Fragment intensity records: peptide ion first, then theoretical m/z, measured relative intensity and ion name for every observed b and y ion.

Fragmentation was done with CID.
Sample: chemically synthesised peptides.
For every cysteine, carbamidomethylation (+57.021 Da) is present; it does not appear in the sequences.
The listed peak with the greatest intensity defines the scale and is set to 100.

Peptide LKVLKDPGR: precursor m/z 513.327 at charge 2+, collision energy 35
{175.119, 5} (y1)
{222.614, 1} (y4^2)
{227.673, 1} (b4^2)
{232.140, 1} (y2)
{242.186, 7} (b2)
{286.661, 1} (y5^2)
{291.721, 1} (b5^2)
{329.193, 100} (y3)
{341.255, 8} (b3)
{343.203, 1} (y6^2)
{349.234, 1} (b6^2)
{392.737, 8} (y7^2)
{397.760, 1} (b7^2)
{426.271, 1} (b8^2)
{444.220, 9} (y4)
{454.339, 6} (b4)
{456.785, 6} (y8^2)
{572.315, 10} (y5)
{582.434, 7} (b5)
{685.399, 16} (y6)
{697.461, 56} (b6)
{784.468, 22} (y7)
{794.513, 1} (b7)
{851.535, 1} (b8)
{912.562, 1} (y8)

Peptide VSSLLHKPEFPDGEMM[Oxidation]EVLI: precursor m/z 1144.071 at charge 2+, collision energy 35
{344.254, 1} (y3)
{387.224, 1} (b4)
{473.297, 1} (y4)
{500.308, 1} (b5)
{618.343, 1} (b11^2)
{620.332, 2} (y5)
{637.367, 12} (b6)
{704.367, 1} (b13^2)
{751.373, 1} (y6)
{765.462, 18} (b7)
{768.888, 1} (b14^2)
{825.891, 1} (y14^2)
{834.409, 3} (b15^2)
{862.515, 3} (b8)
{880.415, 1} (y7)
{894.421, 4} (y15^2)
{907.926, 5} (b16^2)
{937.437, 4} (y8)
{950.963, 6} (y16^2)
{972.448, 23} (b17^2)
{991.557, 12} (b9)
{1007.505, 2} (y17^2)
{1021.982, 75} (b18^2)
{1051.021, 4} (y18^2)
{1052.464, 3} (y9)
{1078.524, 100} (b19^2)
{1094.537, 2} (y19^2)
{1138.625, 1} (b10)
{1149.517, 1} (y10)
{1235.678, 1} (b11)
{1296.585, 5} (y11)
{1350.705, 25} (b12)
{1407.727, 1} (b13)
{1425.628, 1} (y12)
{1522.680, 16} (y13)
{1536.769, 6} (b14)
{1650.775, 7} (y14)
{1667.810, 3} (b15)
{1787.834, 3} (y15)
{1814.845, 1} (b16)
{1900.918, 1} (y16)
{1943.888, 1} (b17)

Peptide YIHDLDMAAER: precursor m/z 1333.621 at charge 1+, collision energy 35
{375.199, 1} (y3)
{414.214, 2} (b3)
{446.236, 2} (y4)
{529.241, 5} (b4)
{577.276, 100} (y5)
{642.325, 6} (b5)
{692.303, 6} (y6)
{757.352, 14} (b6)
{805.387, 93} (y7)
{888.392, 15} (b7)
{920.414, 12} (y8)
{959.429, 29} (b8)
{1030.466, 28} (b9)
{1057.473, 8} (y9)
{1159.509, 72} (b10)
{1170.557, 2} (y10)

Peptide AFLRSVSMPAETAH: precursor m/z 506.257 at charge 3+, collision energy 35
{156.077, 2} (y1)
{219.113, 2} (b2)
{227.114, 1} (y2)
{229.106, 1} (y4^2)
{288.169, 1} (b5^2)
{313.151, 100} (y6^2)
{328.162, 2} (y3)
{332.197, 1} (b3)
{337.703, 4} (b6^2)
{378.671, 10} (y7^2)
{381.219, 2} (b7^2)
{422.187, 1} (y8^2)
{446.739, 30} (b8^2)
{457.204, 6} (y4)
{488.298, 5} (b4)
{495.265, 5} (b9^2)
{515.237, 1} (y10^2)
{528.241, 8} (y5)
{530.784, 3} (b10^2)
{575.330, 1} (b5)
{593.288, 2} (y11^2)
{595.305, 1} (b11^2)
{625.294, 64} (y6)
{645.829, 1} (b12^2)
{649.830, 19} (y12^2)
{674.398, 5} (b6)
{681.348, 1} (b13^2)
{723.364, 1} (y13^2)
{756.334, 2} (y7)
{761.430, 9} (b7)
{843.367, 4} (y8)
{892.471, 33} (b8)
{942.435, 1} (y9)
{1029.467, 1} (y10)
{1060.561, 1} (b10)

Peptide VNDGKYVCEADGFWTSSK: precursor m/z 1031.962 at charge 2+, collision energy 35
{321.177, 5} (y3)
{329.146, 3} (b3)
{386.167, 4} (b4)
{422.225, 16} (y4)
{514.262, 15} (b5)
{533.237, 1} (b9^2)
{564.254, 4} (y10^2)
{608.304, 25} (y5)
{644.269, 2} (y11^2)
{654.780, 3} (b12^2)
{677.325, 28} (b6)
{728.314, 1} (b13^2)
{755.372, 6} (y6)
{776.394, 38} (b7)
{812.394, 100} (y7)
{821.354, 4} (b14^2)
{839.383, 8} (y14^2)
{867.893, 82} (y15^2)
{871.878, 3} (b15^2)
{915.394, 2} (b16^2)
{925.407, 27} (y16^2)
{927.421, 28} (y8)
{936.424, 10} (b8)
{998.458, 26} (y9)
{1065.467, 11} (b9)
{1127.500, 34} (y10)
{1136.504, 10} (b10)
{1251.531, 68} (b11)
{1287.531, 78} (y11)
{1308.552, 4} (b12)
{1386.599, 67} (y12)
{1455.621, 15} (b13)
{1549.663, 69} (y13)
{1641.700, 10} (b14)
{1677.758, 1} (y14)
{1734.779, 2} (y15)
{1742.748, 5} (b15)
{1829.780, 4} (b16)
{1849.806, 1} (y16)
{1916.812, 1} (b17)
{1963.849, 1} (y17)

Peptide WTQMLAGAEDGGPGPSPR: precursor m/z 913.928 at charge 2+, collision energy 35
{272.172, 4} (y2)
{288.134, 1} (b2)
{359.204, 1} (y3)
{416.193, 6} (b3)
{456.257, 9} (y4)
{513.278, 3} (y5)
{520.244, 1} (y11^2)
{547.233, 5} (b4)
{584.273, 3} (y13^2)
{610.331, 39} (y6)
{640.815, 1} (y14^2)
{660.317, 15} (b5)
{667.352, 15} (y7)
{706.335, 1} (y15^2)
{724.374, 30} (y8)
{731.354, 27} (b6)
{770.365, 23} (y16^2)
{788.376, 7} (b7)
{820.888, 3} (y17^2)
{839.401, 26} (y9)
{859.413, 17} (b8)
{968.443, 41} (y10)
{988.456, 10} (b9)
{1039.480, 23} (y11)
{1096.502, 100} (y12)
{1103.483, 16} (b10)
{1160.504, 7} (b11)
{1167.539, 72} (y13)
{1217.526, 16} (b12)
{1280.623, 23} (y14)
{1314.578, 1} (b13)
{1371.600, 5} (b14)
{1411.663, 11} (y15)
{1468.653, 1} (b15)
{1539.722, 2} (y16)
{1555.685, 12} (b16)
{1640.770, 1} (y17)
{1652.737, 1} (b17)

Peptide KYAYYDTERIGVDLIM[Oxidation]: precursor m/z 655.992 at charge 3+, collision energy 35
{279.137, 2} (y2)
{292.166, 1} (b2)
{345.168, 1} (b5^2)
{363.203, 1} (b3)
{392.221, 1} (y3)
{453.206, 1} (b7^2)
{507.248, 2} (y4)
{526.266, 1} (b4)
{531.287, 1} (y9^2)
{581.810, 3} (y10^2)
{595.777, 2} (b9^2)
{606.317, 2} (y5)
{639.324, 3} (y11^2)
{652.320, 1} (b10^2)
{663.338, 1} (y6)
{680.830, 1} (b11^2)
{689.329, 1} (b5)
{720.856, 1} (y12^2)
{730.364, 7} (b12^2)
{776.422, 1} (y7)
{787.878, 4} (b13^2)
{802.387, 1} (y13^2)
{804.356, 1} (b6)
{837.906, 1} (y14^2)
{844.420, 15} (b14^2)
{900.962, 100} (b15^2)
{905.404, 1} (b7)
{919.438, 2} (y15^2)
{932.523, 1} (y8)
{1034.447, 1} (b8)
{1061.566, 1} (y9)
{1162.614, 1} (y10)
{1190.548, 1} (b9)
{1303.632, 1} (b10)
{1459.722, 1} (b12)
{1574.749, 1} (b13)
{1674.804, 1} (y14)

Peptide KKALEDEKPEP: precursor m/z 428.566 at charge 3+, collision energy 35
{116.071, 1} (y1)
{129.102, 3} (b2^2)
{221.163, 1} (b4^2)
{245.113, 3} (y2)
{257.197, 1} (b2)
{285.684, 5} (b5^2)
{300.155, 1} (y5^2)
{328.234, 1} (b3)
{342.166, 6} (y3)
{343.198, 11} (b6^2)
{357.669, 6} (y6^2)
{407.719, 7} (b7^2)
{422.190, 14} (y7^2)
{441.318, 3} (b4)
{470.261, 10} (y4)
{471.766, 5} (b8^2)
{478.732, 1} (y8^2)
{514.251, 2} (y9^2)
{520.293, 5} (b9^2)
{570.361, 7} (b5)
{578.298, 21} (y10^2)
{584.814, 100} (b10^2)
{599.304, 20} (y5)
{685.388, 3} (b6)
{714.330, 19} (y6)
{814.430, 2} (b7)
{843.373, 1} (y7)
{942.525, 1} (b8)
{1027.494, 1} (y9)
{1039.578, 1} (b9)

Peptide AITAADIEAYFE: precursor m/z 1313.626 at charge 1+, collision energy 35
{428.250, 2} (b5)
{529.229, 2} (y4)
{543.277, 3} (b6)
{656.361, 8} (b7)
{771.356, 4} (y6)
{785.404, 13} (b8)
{856.441, 43} (b9)
{886.383, 3} (y7)
{957.420, 3} (y8)
{1019.504, 100} (b10)
{1028.457, 1} (y9)
{1129.505, 3} (y10)
{1166.573, 84} (b11)
{1242.589, 1} (y11)